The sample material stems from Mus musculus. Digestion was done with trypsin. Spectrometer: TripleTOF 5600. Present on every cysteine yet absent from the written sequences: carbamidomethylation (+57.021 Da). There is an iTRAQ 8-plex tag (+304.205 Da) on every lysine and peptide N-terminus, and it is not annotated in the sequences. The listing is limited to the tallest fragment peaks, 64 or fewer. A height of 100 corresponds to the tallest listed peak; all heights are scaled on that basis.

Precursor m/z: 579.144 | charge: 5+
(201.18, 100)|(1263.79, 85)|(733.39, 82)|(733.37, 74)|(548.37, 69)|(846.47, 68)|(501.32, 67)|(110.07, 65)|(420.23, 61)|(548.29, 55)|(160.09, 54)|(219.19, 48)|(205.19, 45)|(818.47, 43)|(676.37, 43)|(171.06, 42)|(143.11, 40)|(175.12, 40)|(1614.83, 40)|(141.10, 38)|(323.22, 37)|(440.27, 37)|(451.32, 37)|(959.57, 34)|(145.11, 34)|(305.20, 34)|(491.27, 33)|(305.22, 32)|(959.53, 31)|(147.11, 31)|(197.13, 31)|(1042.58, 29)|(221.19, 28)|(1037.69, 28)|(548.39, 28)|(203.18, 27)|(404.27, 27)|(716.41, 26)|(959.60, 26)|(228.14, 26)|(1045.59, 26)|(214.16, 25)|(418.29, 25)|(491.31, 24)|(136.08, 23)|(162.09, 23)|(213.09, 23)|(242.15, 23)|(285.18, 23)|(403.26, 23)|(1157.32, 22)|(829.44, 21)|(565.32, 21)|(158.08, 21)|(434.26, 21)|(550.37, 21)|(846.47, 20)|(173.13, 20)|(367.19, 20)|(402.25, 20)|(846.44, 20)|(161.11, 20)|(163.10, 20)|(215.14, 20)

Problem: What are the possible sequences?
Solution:
#1 DAGQGLLTVQILDPEGKPK 99%

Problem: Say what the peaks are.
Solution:
mz,ion
420.23,b1+
451.32,y1+
491.27,b2+
548.29,b3+
548.37,y2+
716.41,int(PEGK)
733.37,b5+
829.44,b6-NH3+
846.47,b6+
959.53,b7+
1037.69,y4+
1042.58,b8-H2O+
1263.79,y6+

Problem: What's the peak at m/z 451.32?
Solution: The ion y1+ accounts for m/z 451.32: the last residue (K), charge 1+.

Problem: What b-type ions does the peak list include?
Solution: b1, b2, b3, b5, b6 and b7.

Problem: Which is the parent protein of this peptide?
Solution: Filamin-C (Flnc, Q8VHX6), residues 1569 to 1587.

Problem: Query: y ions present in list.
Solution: y1, y2, y4 and y6.